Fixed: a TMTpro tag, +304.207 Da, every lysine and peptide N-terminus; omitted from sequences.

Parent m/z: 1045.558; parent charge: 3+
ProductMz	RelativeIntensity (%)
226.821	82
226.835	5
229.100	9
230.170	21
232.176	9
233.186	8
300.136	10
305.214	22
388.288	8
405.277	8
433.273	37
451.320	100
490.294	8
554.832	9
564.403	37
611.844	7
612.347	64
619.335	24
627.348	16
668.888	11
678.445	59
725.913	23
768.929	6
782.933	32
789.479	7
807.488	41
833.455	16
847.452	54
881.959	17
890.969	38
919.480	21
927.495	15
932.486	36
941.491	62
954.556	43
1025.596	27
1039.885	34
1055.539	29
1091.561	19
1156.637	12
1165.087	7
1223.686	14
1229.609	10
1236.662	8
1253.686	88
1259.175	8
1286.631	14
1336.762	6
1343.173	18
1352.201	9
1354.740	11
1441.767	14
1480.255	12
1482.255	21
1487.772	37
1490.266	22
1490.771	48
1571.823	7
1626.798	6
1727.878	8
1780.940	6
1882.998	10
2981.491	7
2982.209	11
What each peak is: y1+ +K at 451.320 | y2+ +I at 564.403 | y3+ +N at 678.445 | y4+ +E at 807.488 | y5+ +F at 954.556 | y6+ +A at 1025.596 | y7+ +M at 1156.637 | y8+ +P at 1253.686 | y8++ at 627.348 | y9+ +T at 1354.740 | y10+ +S at 1441.767 | b1+ +Q at 433.273 | b2+ +G at 490.294 | b3+ +E at 619.335 | b5++ +GK at 554.832 | b6+ +D at 1223.686 | b6++ at 612.347 | b7+ +L at 1336.762 | b7++ at 668.888 | b8++ +N at 725.913 | b9++ +N at 782.933 | b10++ +E at 847.452 | b11+ +S at 1780.940 | b11++ at 890.969 | b12++ +T at 941.491 | b14++ +PM at 1055.539 | y4-H2O+ at 789.479 | y8-NH3+ at 1236.662 | b11-H2O++ at 881.959 | b12-H2O++ at 932.486 | a1+ at 405.277 | p-NH3+++ at 1039.885 | internal PM at 229.100 | internal PMA at 300.136 | whole tag at 305.214
Rank 1: QGEGKDLNNESTPMAFENIK
Posterior probability: 99%
Matched intensity: 68%
Bond coverage: 18 of 19
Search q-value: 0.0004
Observed mass: 3133.652 Da

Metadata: Proteolysis: trypsin. Source instrument: Orbitrap Fusion Lumos.